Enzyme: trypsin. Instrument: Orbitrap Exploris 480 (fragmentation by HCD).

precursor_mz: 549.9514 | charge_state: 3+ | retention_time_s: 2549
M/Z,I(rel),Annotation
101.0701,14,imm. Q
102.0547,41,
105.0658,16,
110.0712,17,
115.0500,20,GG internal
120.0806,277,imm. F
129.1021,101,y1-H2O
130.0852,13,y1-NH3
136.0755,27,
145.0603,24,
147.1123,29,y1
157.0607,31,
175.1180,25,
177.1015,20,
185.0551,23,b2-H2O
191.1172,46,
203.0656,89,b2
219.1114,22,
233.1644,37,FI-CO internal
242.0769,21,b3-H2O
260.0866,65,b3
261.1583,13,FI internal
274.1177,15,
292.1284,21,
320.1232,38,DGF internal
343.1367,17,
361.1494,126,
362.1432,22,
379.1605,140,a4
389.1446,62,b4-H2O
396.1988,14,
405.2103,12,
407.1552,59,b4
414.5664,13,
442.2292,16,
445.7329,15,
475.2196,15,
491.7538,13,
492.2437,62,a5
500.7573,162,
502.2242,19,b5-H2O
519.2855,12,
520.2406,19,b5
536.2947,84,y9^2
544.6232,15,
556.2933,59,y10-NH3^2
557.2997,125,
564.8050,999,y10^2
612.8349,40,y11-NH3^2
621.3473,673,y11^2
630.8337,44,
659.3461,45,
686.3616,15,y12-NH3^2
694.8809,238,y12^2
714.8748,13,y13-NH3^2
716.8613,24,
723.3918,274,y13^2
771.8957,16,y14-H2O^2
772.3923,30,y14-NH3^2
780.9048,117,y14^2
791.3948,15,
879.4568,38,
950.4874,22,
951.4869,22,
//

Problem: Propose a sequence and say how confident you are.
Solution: SDGFIGGQC[Carbamidomethyl]RGPLRK
Match confidence: 0.99

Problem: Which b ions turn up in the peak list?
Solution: b2, b3, b4 and b5.

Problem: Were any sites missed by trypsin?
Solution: missed=2; after R10 and R14.